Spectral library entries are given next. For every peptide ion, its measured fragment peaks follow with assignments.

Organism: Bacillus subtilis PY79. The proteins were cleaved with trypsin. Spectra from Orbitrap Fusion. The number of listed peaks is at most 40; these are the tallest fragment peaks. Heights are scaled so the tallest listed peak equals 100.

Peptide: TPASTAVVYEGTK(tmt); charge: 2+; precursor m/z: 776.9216
259.272|100
826.453|39 "y5"
230.170|32 "cleaved tag"
925.521|30 "y6"
534.346|27 "y3"
376.276|19 "y1"
663.389|16 "y4"
1024.589|12 "y7"
199.108|10 "b2"
270.145|9 "b3"
339.167|9 "b4-H2O"
171.113|8 "a2"
511.252|8 "b6-H2O"
256.129|7 "internal PAS"
1095.625|7 "y8"
252.135|7 "b3-H2O"
473.329|7
477.324|6 "y2"
440.215|6 "b5-H2O"
169.097|6 "internal PA"
242.114|6
248.181|6
422.204|5
493.241|5
357.177|5 "b4"
410.204|5
110.071|5
428.215|5 "internal PASTA"
321.156|5
136.076|5 "Y immonium"
238.119|4 "internal PAS-H2O"
176.160|4
138.055|4
529.263|4 "b6"
645.379|4 "y4-H2O"
141.102|4 "internal PA-CO"
1283.702|3 "y10"
188.160|3
713.427|3
694.326|3
Assignment confidence: confident, 99%